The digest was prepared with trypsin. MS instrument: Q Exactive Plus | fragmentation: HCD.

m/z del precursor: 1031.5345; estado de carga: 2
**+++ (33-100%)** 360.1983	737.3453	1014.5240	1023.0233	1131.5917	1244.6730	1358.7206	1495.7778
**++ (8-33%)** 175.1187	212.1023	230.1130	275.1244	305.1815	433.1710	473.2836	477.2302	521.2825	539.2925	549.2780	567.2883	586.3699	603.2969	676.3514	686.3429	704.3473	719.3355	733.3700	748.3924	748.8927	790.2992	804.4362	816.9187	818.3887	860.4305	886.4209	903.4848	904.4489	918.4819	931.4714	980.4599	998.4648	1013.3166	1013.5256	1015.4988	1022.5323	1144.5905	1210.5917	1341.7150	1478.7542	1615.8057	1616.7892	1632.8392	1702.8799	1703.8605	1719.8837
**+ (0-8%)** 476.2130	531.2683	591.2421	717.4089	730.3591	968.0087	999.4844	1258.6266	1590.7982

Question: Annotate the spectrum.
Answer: 175.1187 y_1, 360.1983 y_3, 473.2836 y_4, 586.3699 y_5, 717.4089 y_6, 804.4362 y_7, 918.4819 y_8, 1131.5917 y_10, 1244.6730 y_11, 1358.7206 y_12, 1495.7778 y_13, 748.3924 y_13++, 1632.8392 y_14, 816.9187 y_14++, 1719.8837 y_15, 860.4305 y_15++, 230.1130 b_3, 567.2883 b_6, 704.3473 b_7, 818.3887 b_8, 931.4714 b_9, 1144.5905 b_11, 1258.6266 b_12, 1702.8799 b_16, 1015.4988 y_9-NH3, 1478.7542 y_13-NH3, 1615.8057 y_14-NH3, 212.1023 b_3-H2O, 549.2780 b_6-H2O, 686.3429 b_7-H2O, 539.2925 a_6, 676.3514 a_7, 1022.5323 prec-H2O++, 1023.0233 prec-NH3++, 275.1244 internal HH, 748.8927 y_13++ M+1

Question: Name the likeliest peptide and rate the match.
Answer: GATLSHHNIVNNSMLIGQR (almost certain)

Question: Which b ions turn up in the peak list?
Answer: b3, b6, b7, b8, b9, b11, b12 and b16.

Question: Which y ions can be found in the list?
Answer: y1, y3, y4, y5, y6, y7, y8, y10, y11, y12, y13, y14 and y15.

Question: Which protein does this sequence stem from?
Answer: Medium-chain acyl-CoA ligase ACSF2, mitochondrial (Acsf2, Q8VCW8), residues 272 to 290.

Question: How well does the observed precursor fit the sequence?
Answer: We calculate m/z 1031.5342, so the error is +0.3 ppm.